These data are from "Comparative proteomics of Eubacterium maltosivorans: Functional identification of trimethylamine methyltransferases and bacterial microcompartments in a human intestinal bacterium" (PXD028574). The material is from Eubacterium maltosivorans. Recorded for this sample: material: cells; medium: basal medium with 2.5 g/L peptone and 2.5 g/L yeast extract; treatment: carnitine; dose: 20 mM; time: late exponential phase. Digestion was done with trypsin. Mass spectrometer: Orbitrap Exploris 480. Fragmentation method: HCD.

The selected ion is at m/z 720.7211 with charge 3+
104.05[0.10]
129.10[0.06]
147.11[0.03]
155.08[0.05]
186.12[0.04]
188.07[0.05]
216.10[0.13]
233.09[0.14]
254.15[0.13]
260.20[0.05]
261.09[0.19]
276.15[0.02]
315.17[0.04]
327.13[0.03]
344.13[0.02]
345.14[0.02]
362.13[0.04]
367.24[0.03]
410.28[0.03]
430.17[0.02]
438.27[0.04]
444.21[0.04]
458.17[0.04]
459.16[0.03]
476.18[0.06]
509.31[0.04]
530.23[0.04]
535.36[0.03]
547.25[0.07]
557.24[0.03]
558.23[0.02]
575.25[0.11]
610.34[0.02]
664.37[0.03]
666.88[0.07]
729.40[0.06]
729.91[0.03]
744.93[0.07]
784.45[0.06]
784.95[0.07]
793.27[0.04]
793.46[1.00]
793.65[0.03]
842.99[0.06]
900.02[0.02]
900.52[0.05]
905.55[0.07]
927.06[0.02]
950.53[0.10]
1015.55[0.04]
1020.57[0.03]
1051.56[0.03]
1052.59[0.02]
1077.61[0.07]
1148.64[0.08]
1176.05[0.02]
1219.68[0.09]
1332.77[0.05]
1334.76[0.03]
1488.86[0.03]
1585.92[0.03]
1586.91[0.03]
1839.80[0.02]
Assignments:
y15²⁺	793.46
b2	261.09
a2	233.09
int TN	216.10
int VPG	254.15
b5	575.25
y18²⁺	950.53
imm(M)	104.05
y11	1219.68
y10	1148.64
y15-NH3²⁺	784.95
y12²⁺	666.88
a5	547.25
y9	1077.61
y7	905.55
y14²⁺	744.93
b4	476.18
y1-H2O	129.10
y15-H2O²⁺	784.45
y16²⁺	842.99
y12	1332.77
int PG	155.08
y2	260.20
int ETNV	444.21
b3	362.13
int PGVLA	438.27
b4-H2O	458.17
int PGVLAA	509.31
int TNV	315.17
y8	1020.57
int ETN-H2O	327.13
y4	535.36
b4-NH3	459.16
y1	147.11
b5-H2O	557.24
y14	1488.86
y15	1585.92
int PGVL	367.24
b5-NH3	558.23
y17²⁺	900.02
y11²⁺	610.34
b3-H2O	344.13
int ETN	345.14
Call: METNVPGVLAAGDVRDKFLK (confident, 99%)
Modifications: none
Molecular formula: C95H158N26O29S
Precursor mass error: +0.3 ppm
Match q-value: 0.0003
Organism: Eubacterium maltosivorans
Order not shown by the fragments: M1-E2, G7-V8, V14-D16, K17-F18